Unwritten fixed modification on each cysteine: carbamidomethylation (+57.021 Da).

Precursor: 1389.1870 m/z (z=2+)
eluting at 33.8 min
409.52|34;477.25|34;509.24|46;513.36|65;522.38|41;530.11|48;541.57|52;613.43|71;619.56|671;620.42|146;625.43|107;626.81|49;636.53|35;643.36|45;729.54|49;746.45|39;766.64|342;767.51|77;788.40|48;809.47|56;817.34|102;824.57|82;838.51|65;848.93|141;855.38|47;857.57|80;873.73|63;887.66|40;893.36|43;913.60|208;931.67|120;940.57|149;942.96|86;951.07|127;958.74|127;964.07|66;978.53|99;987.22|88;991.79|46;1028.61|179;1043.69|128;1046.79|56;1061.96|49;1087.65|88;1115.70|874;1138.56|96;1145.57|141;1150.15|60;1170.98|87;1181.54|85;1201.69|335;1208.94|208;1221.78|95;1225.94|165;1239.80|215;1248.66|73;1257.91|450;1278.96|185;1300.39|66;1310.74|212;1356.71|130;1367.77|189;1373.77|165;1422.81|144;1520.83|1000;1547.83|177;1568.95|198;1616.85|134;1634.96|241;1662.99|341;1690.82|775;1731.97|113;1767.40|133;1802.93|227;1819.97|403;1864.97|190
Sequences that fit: {"TLISDISDIEGIQNYSDFFPLFSR": "99%"}
Formula: C127H189N29O41
Error: -0.0 ppm
Intensity explained: 62%
Bond coverage: 12 of 23
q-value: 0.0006
Precursor neutral mass: 2776.359 Da
Residues the ladder does not order: T1-I3, S4-I6, S7-I9, G11-I12, Q13-Y15, F22-R24
Labelled peaks: 409.52 (y3), 513.36 (b5-NH3), 522.38 (y4), 619.56 (y5), 620.42 (y5 isotope), 625.43 (b6-H2O), 643.36 (b6), 766.64 (y6), 767.51 (y6 isotope), 913.60 (y7), 940.57 (b9-H2O), 958.74 (b9), 1028.61 (y8), 1087.65 (b10), 1115.70 (y9), 1225.94 (y21++), 1239.80 (b12-H2O), 1257.91 (b12), 1367.77 (b13-H2O), 1520.83 (y12), 1616.85 (y13-NH3), 1634.96 (a15), 1662.99 (b15), 1690.82 (y14), 1731.97 (b16-H2O), 1802.93 (y15-NH3), 1819.97 (y15), 1864.97 (b17)

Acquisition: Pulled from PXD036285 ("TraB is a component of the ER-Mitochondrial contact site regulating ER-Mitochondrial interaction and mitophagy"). The biological source of the sample is Arabidopsis thaliana. Sample details: material: cell suspension culture; strain: PSB-D. Digested with trypsin. Analysis was carried out on LTQ Orbitrap Velos. The fragment scans are low resolution (about ±0.5 m/z).